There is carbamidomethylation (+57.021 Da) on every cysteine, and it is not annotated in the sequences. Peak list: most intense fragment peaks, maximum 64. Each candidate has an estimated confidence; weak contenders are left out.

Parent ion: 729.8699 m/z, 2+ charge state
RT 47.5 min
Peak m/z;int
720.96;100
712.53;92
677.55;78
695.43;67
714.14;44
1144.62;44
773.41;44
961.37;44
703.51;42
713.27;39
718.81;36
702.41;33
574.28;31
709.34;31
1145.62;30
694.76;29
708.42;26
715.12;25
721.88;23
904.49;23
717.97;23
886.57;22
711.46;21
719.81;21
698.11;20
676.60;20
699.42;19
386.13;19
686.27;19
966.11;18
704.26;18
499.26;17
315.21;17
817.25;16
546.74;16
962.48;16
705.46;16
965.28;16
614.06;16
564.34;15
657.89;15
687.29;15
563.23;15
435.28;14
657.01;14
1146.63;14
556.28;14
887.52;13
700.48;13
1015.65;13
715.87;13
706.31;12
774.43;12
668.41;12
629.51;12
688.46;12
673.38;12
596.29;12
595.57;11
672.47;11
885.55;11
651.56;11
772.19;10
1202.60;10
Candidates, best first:
#1 WQEELAQSQALR, probability 0.99
Calculated mass: 1457.7263 Da; Mass error: -0.7 ppm; Explained intensity: 27%; Backbone bonds with an ion: 6 of 11; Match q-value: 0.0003; Precursor neutral mass: 1457.725 Da
Fragment ions: b2 = 315.21, b4-NH3 or y5-H2O = 556.28, y5 = 574.28, b5-H2O = 668.41, b5 = 686.27, y6 = 702.41, precursor-H2O(2+) = 720.96, y7 = 773.41, y7 M+1 = 774.43, b7 = 885.55, y8 = 886.57, y8 M+1 = 887.52, y9 = 1015.65, y10 = 1144.62, y10 M+1 = 1145.62

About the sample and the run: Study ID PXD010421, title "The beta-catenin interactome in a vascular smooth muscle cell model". The sample under study is from Rattus norvegicus. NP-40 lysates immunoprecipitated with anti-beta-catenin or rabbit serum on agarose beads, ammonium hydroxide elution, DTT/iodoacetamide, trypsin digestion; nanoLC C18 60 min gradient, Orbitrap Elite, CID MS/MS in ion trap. Sample conditions: strain: A10 (ATCC CRL-1476); material: aortic vascular smooth muscle cells; medium: high glucose DMEM with 10% fetal bovine serum; treatment: rabbit serum control pull-down; extract: immunoprecipitate eluate. Enzymatic digestion was performed using trypsin. The fragmentation method was CID, and the measurements were made on LTQ Orbitrap Elite. Fragments were measured at unit resolution, so match them within 0.5 m/z.